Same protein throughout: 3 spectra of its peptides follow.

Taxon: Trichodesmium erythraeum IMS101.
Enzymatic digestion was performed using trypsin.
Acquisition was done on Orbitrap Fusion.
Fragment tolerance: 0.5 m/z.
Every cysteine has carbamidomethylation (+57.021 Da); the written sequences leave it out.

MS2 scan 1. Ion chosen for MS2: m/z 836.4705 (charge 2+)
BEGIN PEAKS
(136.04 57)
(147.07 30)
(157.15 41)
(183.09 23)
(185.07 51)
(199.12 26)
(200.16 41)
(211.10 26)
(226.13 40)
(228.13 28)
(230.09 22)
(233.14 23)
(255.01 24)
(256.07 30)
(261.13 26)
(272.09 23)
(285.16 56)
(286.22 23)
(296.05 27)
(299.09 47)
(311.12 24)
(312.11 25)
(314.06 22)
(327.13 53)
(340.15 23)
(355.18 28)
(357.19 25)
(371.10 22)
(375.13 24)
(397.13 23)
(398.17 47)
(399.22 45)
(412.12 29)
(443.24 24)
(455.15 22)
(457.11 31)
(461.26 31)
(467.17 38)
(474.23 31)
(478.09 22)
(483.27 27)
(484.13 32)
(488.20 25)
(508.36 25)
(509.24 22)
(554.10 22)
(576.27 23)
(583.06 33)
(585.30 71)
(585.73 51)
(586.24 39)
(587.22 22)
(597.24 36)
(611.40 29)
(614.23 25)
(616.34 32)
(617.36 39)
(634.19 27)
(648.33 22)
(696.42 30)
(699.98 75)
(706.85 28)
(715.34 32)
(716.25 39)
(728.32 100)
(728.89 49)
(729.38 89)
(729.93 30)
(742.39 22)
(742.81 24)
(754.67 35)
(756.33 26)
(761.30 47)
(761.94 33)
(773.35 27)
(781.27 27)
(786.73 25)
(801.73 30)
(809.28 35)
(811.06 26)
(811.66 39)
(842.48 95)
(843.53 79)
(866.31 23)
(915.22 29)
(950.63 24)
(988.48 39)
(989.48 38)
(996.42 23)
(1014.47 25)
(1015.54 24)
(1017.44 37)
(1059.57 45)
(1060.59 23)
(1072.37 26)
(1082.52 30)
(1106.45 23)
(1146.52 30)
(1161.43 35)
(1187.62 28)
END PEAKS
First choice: AIAAAIFGDPEKLEVK (0.99)
Assignments:
y(1)	147.07
a(2)	157.15
b(2)	185.07
a(3) or y(2)-H2O	228.13
b(3)	256.07
b(4)	327.13
y(3)-H2O	357.19
y(3)	375.13
b(5)	398.17
a(6)	483.27
y(4)	488.20
y(5)	616.34
b(8)	715.34
y(7)	842.48
y(9)	1014.47
y(10)	1161.43

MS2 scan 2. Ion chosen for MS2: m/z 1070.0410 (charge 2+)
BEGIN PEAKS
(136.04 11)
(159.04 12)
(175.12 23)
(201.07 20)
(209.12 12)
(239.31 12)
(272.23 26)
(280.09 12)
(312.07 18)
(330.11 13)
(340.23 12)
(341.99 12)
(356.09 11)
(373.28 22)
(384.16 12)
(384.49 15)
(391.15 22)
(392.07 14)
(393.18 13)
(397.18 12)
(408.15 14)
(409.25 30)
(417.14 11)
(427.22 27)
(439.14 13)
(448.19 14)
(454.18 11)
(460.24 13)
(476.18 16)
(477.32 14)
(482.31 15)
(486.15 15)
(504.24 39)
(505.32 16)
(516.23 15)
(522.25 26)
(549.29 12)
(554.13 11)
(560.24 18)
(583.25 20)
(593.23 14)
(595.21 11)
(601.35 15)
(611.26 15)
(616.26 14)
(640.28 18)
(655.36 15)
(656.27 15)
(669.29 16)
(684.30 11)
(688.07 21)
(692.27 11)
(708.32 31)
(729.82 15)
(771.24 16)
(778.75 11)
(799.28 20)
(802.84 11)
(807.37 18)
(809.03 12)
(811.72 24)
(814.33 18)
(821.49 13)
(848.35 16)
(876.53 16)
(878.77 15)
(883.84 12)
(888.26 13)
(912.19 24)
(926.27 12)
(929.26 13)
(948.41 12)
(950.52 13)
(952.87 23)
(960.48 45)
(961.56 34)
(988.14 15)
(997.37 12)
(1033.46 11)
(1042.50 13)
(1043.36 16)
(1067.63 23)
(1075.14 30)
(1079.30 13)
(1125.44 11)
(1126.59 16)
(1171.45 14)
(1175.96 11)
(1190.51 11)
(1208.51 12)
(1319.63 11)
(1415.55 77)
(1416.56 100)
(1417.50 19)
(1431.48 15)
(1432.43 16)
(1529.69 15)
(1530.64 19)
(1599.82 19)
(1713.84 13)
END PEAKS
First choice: EPISLALPENDSQWADVVR (0.99)
Assignments:
imm W	159.04
y(1)	175.12
b(2)-H2O	209.12
b(3)	340.23
y(3)	373.28
b(4)-H2O	409.25
b(4)	427.22
b(5)-H2O	522.25
a(6)	583.25
b(6)-H2O	593.23
b(6)	611.26
y(12)²⁺	708.32
b(8)	821.49
b(9)	950.52
y(8)	960.48
y(8) isotope	961.56
y(12)	1415.55
y(14)	1599.82

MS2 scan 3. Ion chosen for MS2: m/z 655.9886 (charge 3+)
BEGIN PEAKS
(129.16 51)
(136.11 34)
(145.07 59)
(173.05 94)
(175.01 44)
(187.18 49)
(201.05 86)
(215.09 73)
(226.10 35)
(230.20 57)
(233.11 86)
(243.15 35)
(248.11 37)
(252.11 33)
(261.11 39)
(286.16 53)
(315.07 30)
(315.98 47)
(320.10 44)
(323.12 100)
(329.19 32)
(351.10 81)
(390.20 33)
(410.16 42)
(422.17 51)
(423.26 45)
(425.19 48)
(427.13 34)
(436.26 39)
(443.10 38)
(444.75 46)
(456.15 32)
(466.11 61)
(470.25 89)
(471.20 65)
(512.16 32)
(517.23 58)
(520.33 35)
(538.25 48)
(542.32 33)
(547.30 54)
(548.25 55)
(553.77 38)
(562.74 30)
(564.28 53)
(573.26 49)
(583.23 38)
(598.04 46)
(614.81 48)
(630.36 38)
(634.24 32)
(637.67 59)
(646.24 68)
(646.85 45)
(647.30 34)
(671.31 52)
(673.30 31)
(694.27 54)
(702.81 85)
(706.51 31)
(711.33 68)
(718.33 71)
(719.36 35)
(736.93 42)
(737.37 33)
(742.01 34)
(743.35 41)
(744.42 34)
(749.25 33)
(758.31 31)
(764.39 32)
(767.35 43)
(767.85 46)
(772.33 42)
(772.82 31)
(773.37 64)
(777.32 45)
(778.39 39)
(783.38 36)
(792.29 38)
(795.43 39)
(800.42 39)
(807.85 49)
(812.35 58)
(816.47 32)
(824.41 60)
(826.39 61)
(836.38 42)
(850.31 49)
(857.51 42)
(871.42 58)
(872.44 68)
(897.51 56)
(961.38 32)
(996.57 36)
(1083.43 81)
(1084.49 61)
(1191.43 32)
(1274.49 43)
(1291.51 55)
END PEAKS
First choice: TAFLEITDNDKGNNNATK (0.99)
Assignments:
a(2)	145.07
b(2)	173.05
y(2)	248.11
b(3)	320.10
y(10)²⁺	538.25
y(5)	547.30
y(12)²⁺	646.24
y(13)²⁺	702.81
y(7)	718.33
y(7) isotope	719.36
y(14)²⁺ or b(14)²⁺	767.35
y(16)²⁺	897.51
y(9)	961.38
y(12)	1291.51

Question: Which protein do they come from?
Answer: Na-Ca exchanger/integrin-beta4 (Tery_4754, Q10VL5).